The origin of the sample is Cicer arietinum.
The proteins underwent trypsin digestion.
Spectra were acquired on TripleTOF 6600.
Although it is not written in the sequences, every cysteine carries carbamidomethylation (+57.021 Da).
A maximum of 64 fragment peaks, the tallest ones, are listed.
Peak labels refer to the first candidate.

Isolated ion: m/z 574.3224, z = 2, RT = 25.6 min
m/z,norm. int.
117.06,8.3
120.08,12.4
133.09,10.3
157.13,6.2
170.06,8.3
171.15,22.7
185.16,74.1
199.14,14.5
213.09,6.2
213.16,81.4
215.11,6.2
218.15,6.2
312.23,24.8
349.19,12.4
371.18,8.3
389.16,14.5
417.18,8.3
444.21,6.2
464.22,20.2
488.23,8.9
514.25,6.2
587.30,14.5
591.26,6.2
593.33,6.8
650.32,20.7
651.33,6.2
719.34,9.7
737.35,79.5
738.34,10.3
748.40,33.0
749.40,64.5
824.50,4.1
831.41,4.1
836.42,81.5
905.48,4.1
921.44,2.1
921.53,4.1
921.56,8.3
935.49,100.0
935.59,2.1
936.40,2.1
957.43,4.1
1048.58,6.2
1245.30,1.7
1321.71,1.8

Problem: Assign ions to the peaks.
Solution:
internal VV-CO	171.15
a2	185.16
internal VV	199.14
b2	213.16
y2	218.15
b3	312.23
y3	349.19
internal SSVD	389.16
internal VDMA	417.18
y4	464.22
y6	650.32
y7-H2O	719.34
y7	737.35
y8	836.42
y9	935.49
y10	1048.58

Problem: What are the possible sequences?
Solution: VLVVSSVDMAK
ID confidence: high, 99%

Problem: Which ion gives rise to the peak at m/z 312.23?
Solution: m/z 312.23 corresponds to b3, i.e. the first 3 residues (VLV), charge 1+.

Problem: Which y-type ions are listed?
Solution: y2, y3, y4, y6, y7, y8, y9 and y10.